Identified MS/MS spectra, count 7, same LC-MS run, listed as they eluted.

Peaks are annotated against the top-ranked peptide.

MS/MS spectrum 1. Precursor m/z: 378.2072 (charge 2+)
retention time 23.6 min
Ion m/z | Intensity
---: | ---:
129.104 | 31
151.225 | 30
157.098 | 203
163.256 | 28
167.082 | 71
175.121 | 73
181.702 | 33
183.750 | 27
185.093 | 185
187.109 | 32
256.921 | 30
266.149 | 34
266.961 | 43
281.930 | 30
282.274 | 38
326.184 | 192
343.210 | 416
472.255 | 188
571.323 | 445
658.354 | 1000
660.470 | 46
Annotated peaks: 175.121: y1 +R; 343.210: y3 +PA; 472.255: y4 +E; 571.323: y5 +V; 658.354: y6 +S; 185.093: b2 +PS; 326.184: y3-NH3; 167.082: b2-H2O; 266.149: b3-H2O; 157.098: a2; 187.109: SV internal
Sequences that fit:
* PSVEPAR	0.99

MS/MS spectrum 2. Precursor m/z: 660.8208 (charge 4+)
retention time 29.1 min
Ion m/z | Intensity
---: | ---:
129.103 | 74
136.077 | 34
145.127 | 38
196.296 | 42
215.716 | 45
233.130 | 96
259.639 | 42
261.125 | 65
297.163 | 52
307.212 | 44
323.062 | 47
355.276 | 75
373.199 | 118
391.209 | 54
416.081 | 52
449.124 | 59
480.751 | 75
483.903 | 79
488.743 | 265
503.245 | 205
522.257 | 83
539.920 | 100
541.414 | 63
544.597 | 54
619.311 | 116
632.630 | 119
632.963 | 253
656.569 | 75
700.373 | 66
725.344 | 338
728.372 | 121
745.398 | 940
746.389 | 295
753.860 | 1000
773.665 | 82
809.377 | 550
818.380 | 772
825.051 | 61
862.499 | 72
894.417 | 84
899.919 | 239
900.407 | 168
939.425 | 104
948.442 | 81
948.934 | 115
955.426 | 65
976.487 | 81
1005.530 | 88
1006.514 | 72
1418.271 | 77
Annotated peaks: 522.257: y5; 894.417: y8 +EKD; 619.311: y11 2+ +SQK; 725.344: y13 2+ +PD; 483.903: y13 3+; 753.860: y14 2+ +G; 818.380: y15 2+ +E; 899.919: y16 2+ +Y; 948.442: y17 2+ +P; 632.630: y17 3+; 355.276: b3 +KLL; 745.398: b6 +M(+15.99)EN; 373.199: b6 2+; 129.103: y1-H2O; 503.245: y9-NH3 2+; 809.377: y15-H2O 2+; 939.425: y17-H2O 2+; 728.372: b6-NH3; 656.569: precursor-NH3 4+; 233.130: PY-CO internal; 261.125: PY internal; 136.077: imm. Y; 632.963: y17 3+ isotope
Sequences that fit:
* KLLM(+15.99)ENPYEGPDSQKEKDSNSSK	0.90

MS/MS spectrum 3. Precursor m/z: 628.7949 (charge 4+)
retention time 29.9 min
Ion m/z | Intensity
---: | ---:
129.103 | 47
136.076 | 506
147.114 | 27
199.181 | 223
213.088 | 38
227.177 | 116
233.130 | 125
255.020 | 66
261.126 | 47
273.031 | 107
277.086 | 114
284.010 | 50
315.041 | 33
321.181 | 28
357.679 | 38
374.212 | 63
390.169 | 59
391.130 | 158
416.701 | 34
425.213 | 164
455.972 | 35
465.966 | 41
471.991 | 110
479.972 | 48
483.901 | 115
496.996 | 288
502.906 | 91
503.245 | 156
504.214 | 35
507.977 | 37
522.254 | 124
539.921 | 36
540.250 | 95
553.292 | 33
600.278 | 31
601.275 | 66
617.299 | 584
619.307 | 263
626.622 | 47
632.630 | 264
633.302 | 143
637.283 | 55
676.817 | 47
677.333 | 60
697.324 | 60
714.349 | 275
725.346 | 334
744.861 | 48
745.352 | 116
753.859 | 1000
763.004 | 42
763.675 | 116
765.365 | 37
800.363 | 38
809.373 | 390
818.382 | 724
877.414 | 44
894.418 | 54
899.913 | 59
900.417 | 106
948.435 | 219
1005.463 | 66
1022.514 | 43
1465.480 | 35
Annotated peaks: 147.114: y1 +K; 321.181: y3 +SS; 522.254: y5 +SN; 637.283: y6 +D; 765.365: y7 +K; 894.418: y8 +E; 1022.514: y9 +K; 619.307: y11 2+ +SQ; 676.817: y12 2+ +D; 725.346: y13 2+ +P; 483.901: y13 3+; 753.859: y14 2+ +G; 502.906: y14 3+; 818.382: y15 2+ +E; 899.913: y16 2+ +Y; 600.278: y16 3+; 948.435: y17 2+ +P; 632.630: y17 3+; 1005.463: y18 2+ +N; 800.363: y21 3+ +LM(+15.99)E; 227.177: b2 +LL; 374.212: b3 +M(+15.99); 617.299: b5 +EN; 714.349: b6 +P; 877.414: b7 +Y; 129.103: y1-H2O; 744.861: y14-H2O 2+; 745.352: y14-NH3 2+; 809.373: y15-H2O 2+; 697.324: b6-NH3; 199.181: a2; 213.088: PD internal; 261.126: LM(+15.99) internal; 277.086: M(+15.99)E internal; 390.169: LM(+15.99)E internal; 391.130: M(+15.99)EN internal; 504.214: LM(+15.99)EN internal; 136.076: imm. Y; 503.245: y14 3+ isotope; 900.417: y16 2+ isotope
Sequences that fit:
* LLM(+15.99)ENPYEGPDSQKEKDSNSSK	0.99

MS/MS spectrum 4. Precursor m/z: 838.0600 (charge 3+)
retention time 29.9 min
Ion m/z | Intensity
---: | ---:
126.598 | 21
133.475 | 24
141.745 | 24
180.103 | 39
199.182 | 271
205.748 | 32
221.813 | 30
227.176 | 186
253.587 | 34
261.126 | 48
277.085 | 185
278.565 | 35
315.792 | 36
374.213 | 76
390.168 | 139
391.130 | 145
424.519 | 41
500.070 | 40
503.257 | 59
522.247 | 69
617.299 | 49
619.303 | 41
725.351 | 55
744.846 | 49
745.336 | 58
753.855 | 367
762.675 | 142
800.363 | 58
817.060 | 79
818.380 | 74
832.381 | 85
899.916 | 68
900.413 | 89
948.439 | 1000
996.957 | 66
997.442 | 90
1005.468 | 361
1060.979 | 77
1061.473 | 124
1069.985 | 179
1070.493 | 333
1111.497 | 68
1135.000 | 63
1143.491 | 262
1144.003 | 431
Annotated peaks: 522.247: y5; 619.303: y11 2+; 725.351: y13 2+ +PD; 753.855: y14 2+ +G; 818.380: y15 2+ +E; 899.916: y16 2+ +Y; 948.439: y17 2+ +P; 1005.468: y18 2+ +N; 1069.985: y19 2+ +E; 1143.491: y20 2+ +M(+15.99); 762.675: y20 3+; 800.363: y21 3+ +L; 227.176: b2 +LL; 374.213: b3 +M(+15.99); 503.257: b4 +E; 617.299: b5 +N; 744.846: y14-H2O 2+; 745.336: y14-NH3 2+; 996.957: y18-NH3 2+; 1060.979: y19-H2O 2+; 1061.473: y19-NH3 2+; 1111.497: y20-CH4SO 2+; 1135.000: y20-NH3 2+; 199.182: a2; 832.381: precursor-NH3 3+; 261.126: LM(+15.99) internal; 277.085: M(+15.99)E internal; 390.168: PYE internal; 391.130: M(+15.99)EN internal; 900.413: y16 2+ isotope; 1070.493: y19 2+ isotope; 1144.003: y20 2+ isotope
Sequences that fit:
* LLM(+15.99)ENPYEGPDSQKEKDSNSSK	0.90

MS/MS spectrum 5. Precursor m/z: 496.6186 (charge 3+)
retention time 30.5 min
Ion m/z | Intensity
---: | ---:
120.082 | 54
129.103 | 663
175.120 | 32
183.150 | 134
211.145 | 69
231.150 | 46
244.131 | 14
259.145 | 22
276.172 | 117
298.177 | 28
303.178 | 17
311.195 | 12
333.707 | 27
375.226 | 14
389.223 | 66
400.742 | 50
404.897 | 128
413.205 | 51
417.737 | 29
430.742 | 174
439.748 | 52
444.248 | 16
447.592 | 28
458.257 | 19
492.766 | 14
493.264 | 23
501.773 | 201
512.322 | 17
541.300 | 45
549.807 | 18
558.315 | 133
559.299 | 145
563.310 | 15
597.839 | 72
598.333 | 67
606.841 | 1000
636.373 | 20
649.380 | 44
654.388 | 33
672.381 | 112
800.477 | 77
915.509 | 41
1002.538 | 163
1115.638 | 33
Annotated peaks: 175.120: y1 +R; 303.178: y2 +Q; 559.299: y4 +QQ; 672.381: y5 +I; 800.477: y6 +K; 400.742: y6 2+; 915.509: y7 +D; 458.257: y7 2+; 1002.538: y8 +S; 501.773: y8 2+; 558.315: y9 2+ +L; 606.841: y10 2+ +P; 404.897: y10 3+; 447.592: y11 3+ +K; 276.172: b2 +FK; 492.766: y8-H2O 2+; 493.264: y8-NH3 2+; 549.807: y9-NH3 2+; 597.839: y10-H2O 2+; 598.333: y10-NH3 2+; 259.145: b2-NH3; 183.150: PL-CO internal; 211.145: PL internal; 244.131: DK internal; 298.177: PLS internal; 413.205: PLSD internal; 444.248: LSDK internal; 541.300: PLSDK internal; 654.388: PLSDKI internal; 120.082: imm. F
Sequences that fit:
* FKPLSDKIQQQR	0.99

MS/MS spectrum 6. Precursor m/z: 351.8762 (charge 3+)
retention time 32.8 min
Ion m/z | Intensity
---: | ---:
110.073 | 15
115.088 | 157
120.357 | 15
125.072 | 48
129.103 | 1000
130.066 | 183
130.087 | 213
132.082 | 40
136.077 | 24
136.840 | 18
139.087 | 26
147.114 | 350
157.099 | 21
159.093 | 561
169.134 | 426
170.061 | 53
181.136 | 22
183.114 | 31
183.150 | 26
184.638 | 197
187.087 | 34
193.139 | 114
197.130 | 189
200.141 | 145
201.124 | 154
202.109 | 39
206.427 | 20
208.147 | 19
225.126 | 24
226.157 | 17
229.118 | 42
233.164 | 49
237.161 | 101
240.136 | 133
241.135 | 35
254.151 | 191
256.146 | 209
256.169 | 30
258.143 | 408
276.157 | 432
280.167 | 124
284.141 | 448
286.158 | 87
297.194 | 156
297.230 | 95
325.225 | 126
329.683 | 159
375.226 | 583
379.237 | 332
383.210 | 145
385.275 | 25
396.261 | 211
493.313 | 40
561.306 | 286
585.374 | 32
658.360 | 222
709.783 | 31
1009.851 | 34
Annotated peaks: 147.114: y1 +K; 276.157: y2 +E; 375.226: y3 +V; 561.306: y4 +W; 658.360: y5 +P; 329.683: y5 2+; 200.141: b2 +AK; 297.194: b3 +P; 396.261: b4 +V; 493.313: b5 +P; 129.103: y1-H2O; 130.087: y1-NH3; 258.143: y2-H2O; 183.114: b2-NH3; 280.167: b3-NH3; 379.237: b4-NH3; 169.134: PV-CO internal; 197.130: PV internal; 201.124: VE-CO internal; 226.157: KP internal; 229.118: VE internal; 256.146: PW-CO internal; 284.141: PW internal; 286.158: WV internal; 325.225: KPV internal; 383.210: VPW internal; 159.093: imm. W
Sequences that fit:
* AKPVPWVEK	0.99

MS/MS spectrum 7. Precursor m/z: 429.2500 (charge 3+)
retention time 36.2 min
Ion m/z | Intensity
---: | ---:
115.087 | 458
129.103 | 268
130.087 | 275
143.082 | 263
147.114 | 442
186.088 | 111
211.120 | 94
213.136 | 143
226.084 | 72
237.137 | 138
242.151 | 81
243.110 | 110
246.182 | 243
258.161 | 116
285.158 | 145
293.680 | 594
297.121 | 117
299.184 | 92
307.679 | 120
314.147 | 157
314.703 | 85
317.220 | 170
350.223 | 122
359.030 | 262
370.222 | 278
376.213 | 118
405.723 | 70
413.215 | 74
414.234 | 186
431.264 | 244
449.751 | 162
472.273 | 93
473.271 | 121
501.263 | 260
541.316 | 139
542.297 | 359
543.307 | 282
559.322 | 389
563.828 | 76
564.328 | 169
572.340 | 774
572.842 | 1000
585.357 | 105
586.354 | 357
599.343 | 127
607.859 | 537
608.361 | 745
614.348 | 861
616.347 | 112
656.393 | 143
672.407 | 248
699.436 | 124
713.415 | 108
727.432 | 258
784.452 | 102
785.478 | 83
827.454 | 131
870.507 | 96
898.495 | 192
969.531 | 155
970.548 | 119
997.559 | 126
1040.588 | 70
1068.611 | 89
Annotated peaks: 147.114: y1 +K; 246.182: y2 +V; 317.220: y3 +A; 431.264: y4 +N; 559.322: y5 +Q; 672.407: y6 +L; 572.340: y10 2+; 607.859: y11 2+ +A; 143.082: b2 +AA; 370.222: b4 +AR; 501.263: b5 +M; 614.348: b6 +L; 307.679: b6 2+; 727.432: b7 +L; 969.531: b9 +QN; 129.103: y1-H2O; 130.087: y1-NH3; 414.234: y4-NH3; 542.297: y5-NH3; 563.828: y10-NH3 2+; 599.343: y11-NH3 2+; 115.087: a2; 473.271: a5; 586.354: a6; 699.436: a7; 186.088: NA internal; 242.151: LQ internal; 243.110: QN internal; 285.158: NAV internal; 299.184: AAR internal; 314.147: QNA internal; 413.215: QNAV internal; 472.273: ARML internal; 572.842: y10 2+ isotope; 608.361: y11 2+ isotope
Sequences that fit:
* AAARMLLQNAVK	0.90

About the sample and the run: Organism(s): Homo sapiens. The digestion used trypsin. Fragmentation was carried out by HCD.